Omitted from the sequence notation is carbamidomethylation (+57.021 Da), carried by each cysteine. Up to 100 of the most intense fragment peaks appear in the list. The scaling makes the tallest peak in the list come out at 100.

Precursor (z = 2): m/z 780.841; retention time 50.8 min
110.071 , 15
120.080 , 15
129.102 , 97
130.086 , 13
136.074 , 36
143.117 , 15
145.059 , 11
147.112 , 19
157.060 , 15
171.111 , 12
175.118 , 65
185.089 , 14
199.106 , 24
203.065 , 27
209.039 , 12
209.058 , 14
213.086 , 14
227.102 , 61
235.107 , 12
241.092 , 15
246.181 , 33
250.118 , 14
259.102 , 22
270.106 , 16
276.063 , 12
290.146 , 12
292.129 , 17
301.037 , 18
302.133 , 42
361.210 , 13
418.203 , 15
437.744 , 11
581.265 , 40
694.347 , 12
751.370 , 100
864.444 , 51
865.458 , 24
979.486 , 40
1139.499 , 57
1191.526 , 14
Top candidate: GSNYCDIGIYQDR, 0.99
Mods: only the fixed ones
Calculated mass: 1559.6675 Da
Explained intensity: 50%
Protein match: N-acetyl-gamma-glutamyl-phosphate reductase (argC, A0A0K2GB54)
Protein positions: 292-304
Protein's organism: Nitrospira moscoviensis
Observed mass: 1559.667 Da
Peak identities:
immonium Y 136.07
internal IG-CO 143.12
b2 145.06
internal IG 171.11
y1 175.12
b3-H2O 241.09
b3 259.10
internal CD 276.06
y2 290.15
internal YQ 292.13
y3 418.20
y4 581.27
y5 694.35
y6 751.37
y7 864.44
y8 979.49
y9 1139.50

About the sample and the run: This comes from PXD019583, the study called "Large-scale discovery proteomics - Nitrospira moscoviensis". The specimen is from Nitrospira moscoviensis. Experimental condition: run type: fraction series; strain: M-1; genome: NZ_CP011801.1; material: cells; medium: NOB mineral salts medium with nitrite; setting: membrane bioreactor, steady state; extract: soluble protein fraction, high pH reversed-phase fractionated; fraction: high pH fraction 3. Digestion: trypsin. The peptides were measured on Q Exactive.